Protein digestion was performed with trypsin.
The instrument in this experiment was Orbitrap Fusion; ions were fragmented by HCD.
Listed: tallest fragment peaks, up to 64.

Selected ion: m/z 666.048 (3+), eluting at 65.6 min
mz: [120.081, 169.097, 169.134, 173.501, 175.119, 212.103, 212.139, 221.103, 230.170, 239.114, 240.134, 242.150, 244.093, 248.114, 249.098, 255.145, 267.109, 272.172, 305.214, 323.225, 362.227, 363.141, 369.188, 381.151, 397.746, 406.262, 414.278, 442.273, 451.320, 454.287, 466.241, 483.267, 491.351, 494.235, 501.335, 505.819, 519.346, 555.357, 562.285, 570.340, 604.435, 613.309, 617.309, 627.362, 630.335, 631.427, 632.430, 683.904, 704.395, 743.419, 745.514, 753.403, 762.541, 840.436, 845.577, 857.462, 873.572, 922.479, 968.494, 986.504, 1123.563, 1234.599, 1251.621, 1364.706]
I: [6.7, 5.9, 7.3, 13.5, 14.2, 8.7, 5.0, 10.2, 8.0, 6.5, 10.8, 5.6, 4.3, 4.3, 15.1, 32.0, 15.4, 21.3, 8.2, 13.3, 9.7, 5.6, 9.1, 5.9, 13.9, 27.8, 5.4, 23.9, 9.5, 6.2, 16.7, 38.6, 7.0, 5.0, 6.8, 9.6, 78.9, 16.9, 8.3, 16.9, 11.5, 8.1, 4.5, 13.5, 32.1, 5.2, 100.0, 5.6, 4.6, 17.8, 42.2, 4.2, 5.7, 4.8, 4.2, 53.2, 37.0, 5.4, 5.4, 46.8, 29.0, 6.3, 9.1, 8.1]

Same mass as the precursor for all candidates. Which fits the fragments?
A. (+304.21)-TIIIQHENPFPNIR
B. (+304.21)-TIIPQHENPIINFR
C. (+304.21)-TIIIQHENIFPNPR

Best fit: C
Series b and y, matched ions: 16 for A, 5 for B and 20 for C.

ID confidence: 99%
Assigned peaks: 120.081 = imm F, 175.119 = y1+, 212.103 = internal PN, 239.114 = internal HE-CO, 242.150 = internal IQ, 244.093 = internal EN, 249.098 = internal HE-H2O, 255.145 = y2-NH3+, 267.109 = internal HE, 272.172 = y2+, 305.214 = intact tag, 363.141 = internal HEN-H2O, 369.188 = y3-NH3+, 381.151 = internal HEN, 406.262 = b1+, 466.241 = y4-NH3+, 483.267 = y4+, 491.351 = a2+, 494.235 = internal HENI, 501.335 = b2-H2O+, 505.819 = b6++, 519.346 = b2+, 562.285 = y9++, 570.340 = b7++, 604.435 = a3+, 613.309 = y5-NH3+, 617.309 = y10-H2O++, 627.362 = b8++, 630.335 = y5+, 632.430 = b3+, 683.904 = b9++, 743.419 = y6+, 745.514 = b4+, 840.436 = y7-NH3+, 845.577 = a5+, 857.462 = y7+, 873.572 = b5+, 968.494 = y8-H2O+, 986.504 = y8+, 1123.563 = y9+, 1234.599 = y10-NH3+, 1251.621 = y10+, 1364.706 = y11+